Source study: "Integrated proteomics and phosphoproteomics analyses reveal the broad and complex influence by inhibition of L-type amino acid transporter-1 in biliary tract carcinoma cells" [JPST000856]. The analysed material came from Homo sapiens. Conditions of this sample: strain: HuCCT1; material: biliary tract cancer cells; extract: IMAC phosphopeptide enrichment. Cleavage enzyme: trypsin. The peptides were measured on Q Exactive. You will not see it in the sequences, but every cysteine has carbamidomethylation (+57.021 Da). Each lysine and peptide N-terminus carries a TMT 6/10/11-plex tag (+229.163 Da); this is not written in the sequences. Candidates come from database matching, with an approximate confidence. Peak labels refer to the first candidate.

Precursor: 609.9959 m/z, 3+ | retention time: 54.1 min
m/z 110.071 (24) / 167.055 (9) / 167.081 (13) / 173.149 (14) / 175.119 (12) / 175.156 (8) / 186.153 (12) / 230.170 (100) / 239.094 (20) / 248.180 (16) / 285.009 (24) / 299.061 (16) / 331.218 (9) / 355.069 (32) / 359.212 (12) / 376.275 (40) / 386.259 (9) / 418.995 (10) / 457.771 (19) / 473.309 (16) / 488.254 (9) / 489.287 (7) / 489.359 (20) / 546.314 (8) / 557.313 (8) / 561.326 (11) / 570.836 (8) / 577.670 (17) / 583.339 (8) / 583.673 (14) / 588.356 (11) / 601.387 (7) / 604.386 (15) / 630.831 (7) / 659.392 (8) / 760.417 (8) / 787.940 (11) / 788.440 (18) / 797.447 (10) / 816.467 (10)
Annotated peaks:
y1: 376.275
y2: 489.359
y3: 604.386
y5: 816.467
b1: 359.212
b2: 488.254
b4-98^2+: 457.771
a1: 331.218
cleaved tag: 230.170
ID: EEKS[+79.9663]PDDLK (secure, 99%)
Modifications: phosphorylation on S4
Precursor mass error: +1.3 ppm
Intensity explained: 37%
From protein: M-phase phosphoprotein 8 (MPHOSPH8, Q99549)
Observed mass: 1826.966 Da
Order taken from the database: K3-S4, P5-D6